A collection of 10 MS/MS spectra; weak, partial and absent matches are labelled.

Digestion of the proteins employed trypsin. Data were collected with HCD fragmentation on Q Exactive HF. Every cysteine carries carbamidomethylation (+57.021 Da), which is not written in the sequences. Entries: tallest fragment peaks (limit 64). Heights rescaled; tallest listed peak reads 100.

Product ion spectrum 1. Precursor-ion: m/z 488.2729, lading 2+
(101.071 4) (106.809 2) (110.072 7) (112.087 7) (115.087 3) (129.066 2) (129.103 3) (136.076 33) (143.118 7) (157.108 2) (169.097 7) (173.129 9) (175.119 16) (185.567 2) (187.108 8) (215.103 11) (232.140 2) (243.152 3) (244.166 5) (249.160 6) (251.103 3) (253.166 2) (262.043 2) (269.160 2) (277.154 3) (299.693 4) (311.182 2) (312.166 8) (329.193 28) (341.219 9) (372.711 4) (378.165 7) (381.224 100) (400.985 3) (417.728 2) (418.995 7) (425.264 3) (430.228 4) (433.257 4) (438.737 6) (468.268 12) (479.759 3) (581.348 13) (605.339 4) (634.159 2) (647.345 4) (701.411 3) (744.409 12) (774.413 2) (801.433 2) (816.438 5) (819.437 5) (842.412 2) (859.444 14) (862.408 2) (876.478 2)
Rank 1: VDYLRPGR, near certain, 99%
Molecular formula: C43H70N14O12
Calculated monoisotopic mass: 974.5298 Da
Matched intensity: 75%
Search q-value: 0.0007
Annotation: R-NH3 immonium 112.087, Y immonium 136.076, y1-H2O 157.108, y1 175.119, a2 187.108, b2 215.103, y2 232.140, y4++ 243.152, internal YL-CO 249.160, internal YL 277.154, y5++ 299.693, y3-H2O 311.182, y3-NH3 312.166, y3 329.193, b6++ 372.711, b3 378.165, y6++ 381.224, y7-NH3++ 430.228, internal YLR 433.257, y7++ 438.737, y4-NH3 468.268, parent-NH3++ 479.759, y5-NH3 581.348, b5 647.345, b6 744.409, b7 801.433, y7-NH3 859.444, y7 876.478

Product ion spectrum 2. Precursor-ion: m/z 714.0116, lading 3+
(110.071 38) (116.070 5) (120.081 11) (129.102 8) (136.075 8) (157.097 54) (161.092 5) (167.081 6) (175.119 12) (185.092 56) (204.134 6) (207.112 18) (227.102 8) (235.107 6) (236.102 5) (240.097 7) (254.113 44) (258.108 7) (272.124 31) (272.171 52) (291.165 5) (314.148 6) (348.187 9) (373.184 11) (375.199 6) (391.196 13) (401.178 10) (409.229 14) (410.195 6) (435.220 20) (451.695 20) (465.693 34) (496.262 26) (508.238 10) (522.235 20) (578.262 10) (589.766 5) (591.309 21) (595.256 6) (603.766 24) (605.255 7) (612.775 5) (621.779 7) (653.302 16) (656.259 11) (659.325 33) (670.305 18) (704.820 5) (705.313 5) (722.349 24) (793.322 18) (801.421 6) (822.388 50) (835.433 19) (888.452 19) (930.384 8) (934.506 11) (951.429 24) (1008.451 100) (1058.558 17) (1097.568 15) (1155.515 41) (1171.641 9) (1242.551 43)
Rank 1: STTNHDHHIYVLMGVSGSGK, near certain, 99%
Molecular formula: C91H142N28O30S
Calculated monoisotopic mass: 2139.0167 Da
Matched intensity: 30%
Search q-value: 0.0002
Annotation: H immonium 110.071, y1-H2O 129.102, Y immonium 136.075, a2 161.092, y2 204.134, b3-H2O 272.124, y3 291.165, y4 348.187, y5 435.220, b8++ 465.693, b9++ 522.235, y7 591.309, b10-NH3++ 595.256, b10++ 603.766, b11++ 653.302, b6 656.259, y8 722.349, b7 793.322, y9 835.433, b8 930.384, y10 934.506, y11 1097.568

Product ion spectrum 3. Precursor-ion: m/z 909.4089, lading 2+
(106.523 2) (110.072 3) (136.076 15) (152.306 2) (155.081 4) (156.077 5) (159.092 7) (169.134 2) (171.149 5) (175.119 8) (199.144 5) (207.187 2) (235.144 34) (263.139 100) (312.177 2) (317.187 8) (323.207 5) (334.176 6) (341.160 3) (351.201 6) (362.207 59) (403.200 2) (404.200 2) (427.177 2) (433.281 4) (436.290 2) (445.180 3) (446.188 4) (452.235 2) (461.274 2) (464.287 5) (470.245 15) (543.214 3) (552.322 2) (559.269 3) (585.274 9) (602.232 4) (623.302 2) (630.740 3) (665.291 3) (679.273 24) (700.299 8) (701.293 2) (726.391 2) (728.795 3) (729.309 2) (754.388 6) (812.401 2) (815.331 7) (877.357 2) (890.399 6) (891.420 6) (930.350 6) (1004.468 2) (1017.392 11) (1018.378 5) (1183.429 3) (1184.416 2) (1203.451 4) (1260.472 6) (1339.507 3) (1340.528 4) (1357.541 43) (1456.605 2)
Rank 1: YVVVPGWSDDDDSAHR, near certain, 99%
Molecular formula: C79H112N22O28
Calculated monoisotopic mass: 1816.8016 Da
Matched intensity: 79%
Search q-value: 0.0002
Annotation: H immonium 110.072, Y immonium 136.076, internal PG 155.081, W immonium 159.092, internal VV-CO 171.149, y1 175.119, internal VV 199.144, a2 235.144, b2 263.139, y2 312.177, internal PGW 341.160, b3 362.207, a4 433.281, y4-H2O 452.235, b4 461.274, y4 470.245, y5 585.274, y10++ 602.232, y11++ 630.740, y12++ 679.273, y6 700.299, y13++ 728.795, y7 815.331, y8 930.350, y9 1017.392, y10 1203.451, y11 1260.472, y12-H2O 1339.507, y12-NH3 1340.528, y12 1357.541, y13 1456.605

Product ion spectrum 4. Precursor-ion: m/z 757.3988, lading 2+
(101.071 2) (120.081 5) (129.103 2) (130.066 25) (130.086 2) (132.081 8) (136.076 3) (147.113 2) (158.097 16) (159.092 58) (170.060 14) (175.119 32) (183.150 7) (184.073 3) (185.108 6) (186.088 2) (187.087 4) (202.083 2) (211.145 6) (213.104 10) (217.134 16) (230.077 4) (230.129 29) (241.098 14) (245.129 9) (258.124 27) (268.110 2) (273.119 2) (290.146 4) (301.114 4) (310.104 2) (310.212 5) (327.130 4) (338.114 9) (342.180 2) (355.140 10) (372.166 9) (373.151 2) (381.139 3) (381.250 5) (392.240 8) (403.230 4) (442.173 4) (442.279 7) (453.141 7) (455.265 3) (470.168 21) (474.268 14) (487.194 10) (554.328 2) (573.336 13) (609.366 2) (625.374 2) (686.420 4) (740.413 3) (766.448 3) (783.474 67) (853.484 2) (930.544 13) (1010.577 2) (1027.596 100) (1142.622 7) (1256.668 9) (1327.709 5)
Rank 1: WANDPFPIVALDR, very likely, 90%
Molecular formula: C71H104N18O19
Calculated monoisotopic mass: 1512.7725 Da
Matched intensity: 77%
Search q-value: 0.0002
Annotation: F immonium 120.081, W immonium 159.092, y1 175.119, internal PI-CO 183.150, internal AN 186.088, internal ND-CO 202.083, internal PI 211.145, internal PF-CO 217.134, internal ND 230.077, a2 230.129, internal PF 245.129, b2 258.124, y2-NH3 273.119, y2 290.146, internal AND 301.114, internal PIV 310.212, internal NDP 327.130, internal PFP 342.180, b3-NH3 355.140, b3 372.166, internal PIVA 381.250, y7++ 392.240, y3 403.230, internal PFPI 455.265, b4-NH3 470.168, y4 474.268, b4 487.194, y5 573.336, internal PFPIVA 625.374, y6 686.420, y7-NH3 766.448, y7 783.474, y8 930.544, y9-NH3 1010.577, y9 1027.596, y10 1142.622, y11 1256.668, y12 1327.709

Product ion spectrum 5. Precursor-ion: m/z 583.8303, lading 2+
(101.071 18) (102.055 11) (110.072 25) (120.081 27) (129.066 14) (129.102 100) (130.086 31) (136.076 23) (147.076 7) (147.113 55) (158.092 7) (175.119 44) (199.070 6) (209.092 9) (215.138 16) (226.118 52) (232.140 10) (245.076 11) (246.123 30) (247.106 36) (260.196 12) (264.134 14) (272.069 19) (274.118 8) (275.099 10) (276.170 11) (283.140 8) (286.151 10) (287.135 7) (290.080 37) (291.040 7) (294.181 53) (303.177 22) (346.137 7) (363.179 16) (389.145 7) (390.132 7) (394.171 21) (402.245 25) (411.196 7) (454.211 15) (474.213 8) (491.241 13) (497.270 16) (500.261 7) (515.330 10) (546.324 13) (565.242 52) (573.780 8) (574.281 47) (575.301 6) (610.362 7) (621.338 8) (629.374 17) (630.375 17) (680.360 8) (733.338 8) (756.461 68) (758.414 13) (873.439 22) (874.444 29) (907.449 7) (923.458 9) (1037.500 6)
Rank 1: [Gln->pyro-Glu]-QGNKPLSQALK, very likely, 90%
Molecular formula: C51H87N15O16
Calculated monoisotopic mass: 1165.6455 Da
Matched intensity: 27%
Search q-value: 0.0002
Annotation: Q immonium 101.071, y1-H2O 129.102, y1-NH3 130.086, y1 147.113, y2 260.196, b4-NH3 394.171, b4 411.196, y5 546.324, b6 621.338, y7 756.461

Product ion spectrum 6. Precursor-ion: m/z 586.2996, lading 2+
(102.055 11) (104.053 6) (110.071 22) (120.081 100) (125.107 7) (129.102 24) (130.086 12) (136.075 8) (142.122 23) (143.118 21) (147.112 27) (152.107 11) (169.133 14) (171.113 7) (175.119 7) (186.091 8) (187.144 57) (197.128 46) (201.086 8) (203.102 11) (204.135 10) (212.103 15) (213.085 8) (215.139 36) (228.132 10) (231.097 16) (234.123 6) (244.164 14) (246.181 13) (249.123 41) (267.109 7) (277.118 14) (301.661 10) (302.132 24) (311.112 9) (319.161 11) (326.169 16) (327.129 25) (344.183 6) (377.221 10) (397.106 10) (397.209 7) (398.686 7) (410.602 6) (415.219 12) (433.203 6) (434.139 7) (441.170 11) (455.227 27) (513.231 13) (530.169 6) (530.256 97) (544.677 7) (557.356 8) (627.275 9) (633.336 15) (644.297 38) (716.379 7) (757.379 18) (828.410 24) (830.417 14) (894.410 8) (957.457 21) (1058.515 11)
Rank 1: LTEALNPNDKG, near certain, 99%
Molecular formula: C49H82N14O19
Calculated monoisotopic mass: 1170.5881 Da
Matched intensity: 54%
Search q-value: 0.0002
Annotation: E immonium 102.055, a2 187.144, b2-H2O 197.128, internal EA 201.086, internal TE-CO 203.102, y2 204.135, internal NP 212.103, internal TE-H2O 213.085, b2 215.139, internal LN 228.132, internal TE 231.097, y3-NH3 302.132, y3 319.161, b3-H2O 326.169, internal PND 327.129, b3 344.183, b4-H2O 397.209, b4 415.219, y4 433.203, internal NPND 441.170, internal PNDK 455.227, y5-NH3 513.231, y5 530.256, y6-NH3 627.275, y6 644.297, y7 757.379, y8 828.410, y9 957.457, y10 1058.515

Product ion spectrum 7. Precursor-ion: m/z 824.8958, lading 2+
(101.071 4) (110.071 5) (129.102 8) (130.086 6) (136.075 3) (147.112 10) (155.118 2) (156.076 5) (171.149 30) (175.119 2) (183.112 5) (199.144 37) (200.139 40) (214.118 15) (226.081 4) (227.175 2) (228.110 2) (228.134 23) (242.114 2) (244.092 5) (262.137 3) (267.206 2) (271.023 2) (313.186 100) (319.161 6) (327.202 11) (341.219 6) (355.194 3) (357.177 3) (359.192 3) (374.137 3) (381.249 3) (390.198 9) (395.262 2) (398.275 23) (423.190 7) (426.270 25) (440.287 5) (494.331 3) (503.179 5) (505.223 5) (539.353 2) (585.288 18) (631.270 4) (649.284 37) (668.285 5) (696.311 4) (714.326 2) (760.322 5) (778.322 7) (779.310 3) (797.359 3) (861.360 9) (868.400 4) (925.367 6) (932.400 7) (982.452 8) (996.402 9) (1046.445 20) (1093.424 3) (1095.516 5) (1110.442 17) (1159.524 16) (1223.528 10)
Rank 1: VVNIINAM[Oxidation]EPEM[Oxidation]EK, near certain, 99%
Molecular formula: C69H117N17O25S2
Calculated monoisotopic mass: 1647.7848 Da
Matched intensity: 83%
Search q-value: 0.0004
Annotation: y1-H2O 129.102, y1-NH3 130.086, y1 147.112, a2 171.149, b2 199.144, internal NI-CO 200.139, internal VN 214.118, internal II 227.175, internal NI 228.134, b3 313.186, internal VNI 327.202, internal NII 341.219, y3-CH4SO 359.192, internal M[Oxidation]EP 374.137, a4 398.275, y3 423.190, b4 426.270, internal VNII 440.287, internal M[Oxidation]EPE 503.179, b5 539.353, y5-CH4SO 585.288, y5-H2O 631.270, y5 649.284, y6-CH4SO 714.326, y6-H2O 760.322, y6 778.322, y7-CH4SO 861.360, y7 925.367, y8-CH4SO 932.400, y8 996.402, y9-CH4SO 1046.445, y9-NH3 1093.424, y9 1110.442, y10-CH4SO 1159.524, y10 1223.528

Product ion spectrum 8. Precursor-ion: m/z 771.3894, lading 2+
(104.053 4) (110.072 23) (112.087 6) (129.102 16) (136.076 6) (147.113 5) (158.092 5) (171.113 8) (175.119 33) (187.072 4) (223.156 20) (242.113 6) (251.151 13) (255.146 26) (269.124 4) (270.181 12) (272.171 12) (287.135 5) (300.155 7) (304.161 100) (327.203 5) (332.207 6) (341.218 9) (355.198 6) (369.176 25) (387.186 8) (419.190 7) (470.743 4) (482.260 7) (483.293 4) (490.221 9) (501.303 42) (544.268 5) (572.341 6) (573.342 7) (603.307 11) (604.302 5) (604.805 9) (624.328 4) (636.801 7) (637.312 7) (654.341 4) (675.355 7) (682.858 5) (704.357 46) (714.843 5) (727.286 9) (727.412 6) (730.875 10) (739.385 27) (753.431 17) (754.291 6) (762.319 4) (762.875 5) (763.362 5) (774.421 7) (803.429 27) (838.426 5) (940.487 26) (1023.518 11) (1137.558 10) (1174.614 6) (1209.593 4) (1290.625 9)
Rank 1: LGVANM[Oxidation]HVTLADER, near certain, 99%
Molecular formula: C64H108N20O22S
Calculated monoisotopic mass: 1540.7668 Da
Matched intensity: 55%
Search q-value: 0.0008
Annotation: M immonium 104.053, H immonium 110.072, R-NH3 immonium 112.087, y1-NH3 158.092, b2 171.113, y1 175.119, internal AD 187.072, b3 270.181, y2-NH3 287.135, internal LAD 300.155, y2 304.161, b4 341.218, y3 419.190, y8++ 470.743, y4 490.221, y9++ 544.268, y5 603.307, y11-CH4SO++ 604.805, y11++ 636.801, b7-CH4SO 675.355, y6 704.357, y13++ 714.843, parent-NH3++ 762.875, b8-CH4SO 774.421, y7 803.429, b8 838.426, y8 940.487, y9-CH4SO 1023.518, y10-CH4SO 1137.558, b12-CH4SO 1174.614

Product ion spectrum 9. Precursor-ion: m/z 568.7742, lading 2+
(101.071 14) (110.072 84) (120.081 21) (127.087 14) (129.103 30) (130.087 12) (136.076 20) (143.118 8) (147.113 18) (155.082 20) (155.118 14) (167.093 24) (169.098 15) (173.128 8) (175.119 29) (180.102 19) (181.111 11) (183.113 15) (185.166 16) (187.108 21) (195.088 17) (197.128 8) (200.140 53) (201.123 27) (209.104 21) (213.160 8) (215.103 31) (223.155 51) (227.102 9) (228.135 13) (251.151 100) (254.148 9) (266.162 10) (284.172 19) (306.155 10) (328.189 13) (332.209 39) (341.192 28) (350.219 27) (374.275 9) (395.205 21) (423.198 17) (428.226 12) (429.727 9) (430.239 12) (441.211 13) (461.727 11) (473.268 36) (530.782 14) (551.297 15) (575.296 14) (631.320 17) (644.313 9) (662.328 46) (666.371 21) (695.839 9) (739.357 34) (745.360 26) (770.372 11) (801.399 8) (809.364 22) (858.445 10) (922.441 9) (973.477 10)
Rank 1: VDLM[Oxidation]SFSGHK, near certain, 99%
Molecular formula: C49H77N13O16S
Calculated monoisotopic mass: 1135.5332 Da
Matched intensity: 35%
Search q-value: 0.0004
Annotation: H immonium 110.072, F immonium 120.081, y1-H2O 129.103, y1-NH3 130.087, y1 147.113, a2 187.108, b2 215.103, y2-H2O 266.162, y2 284.172, b3 328.189, y3 341.192, y4 428.226, y8-CH4SO++ 429.727, y8++ 461.727, y5 575.296, y6-H2O 644.313, y6 662.328, y7-CH4SO 745.360, y7 809.364, y8-CH4SO 858.445, y8 922.441, y9-CH4SO 973.477

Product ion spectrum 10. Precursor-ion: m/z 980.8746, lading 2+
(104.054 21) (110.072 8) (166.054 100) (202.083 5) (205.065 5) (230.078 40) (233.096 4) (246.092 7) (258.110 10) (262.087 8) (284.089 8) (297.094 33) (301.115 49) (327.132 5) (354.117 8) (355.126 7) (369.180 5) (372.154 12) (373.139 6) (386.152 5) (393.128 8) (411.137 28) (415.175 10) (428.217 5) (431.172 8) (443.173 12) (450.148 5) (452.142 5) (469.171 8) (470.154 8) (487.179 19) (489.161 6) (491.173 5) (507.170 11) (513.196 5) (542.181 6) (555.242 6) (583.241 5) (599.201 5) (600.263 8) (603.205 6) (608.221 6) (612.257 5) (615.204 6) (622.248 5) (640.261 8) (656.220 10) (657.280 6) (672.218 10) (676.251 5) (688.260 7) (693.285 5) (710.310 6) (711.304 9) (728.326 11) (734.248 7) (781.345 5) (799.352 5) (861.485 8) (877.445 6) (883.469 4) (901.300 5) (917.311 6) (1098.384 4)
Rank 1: NDAADLGAAGGM[Oxidation]GGMGGMGGMM[Oxidation], toss-up, 60%; NDAADLGAAGGMGGM[Oxidation]GGMGGMM[Oxidation], long shot, 35%
The peaks do not settle the modification site.
Annotation (first sequence): M immonium 104.054, y1 166.054, a2 202.083, internal GM[Oxidation] 205.065, b2 230.078, y2-CH4SO 233.096, internal GGM 246.092, internal DAA 258.110, internal GGM[Oxidation] 262.087, b3-NH3 284.089, y2 297.094, b3 301.115, y3 354.117, b4-NH3 355.126, b4 372.154, internal DAAD 373.139, y4-H2O 393.128, y4 411.137, b5-H2O 469.171, b5-NH3 470.154, b5 487.179, y5 542.181, b6-NH3 583.241, y6 599.201, b6 600.263, b7-NH3 640.261, y7 656.220, b7 657.280, b8-H2O 710.310, b8-NH3 711.304, b8 728.326, b9-H2O 781.345, b9 799.352, y10 901.300, y13-CH4SO 1098.384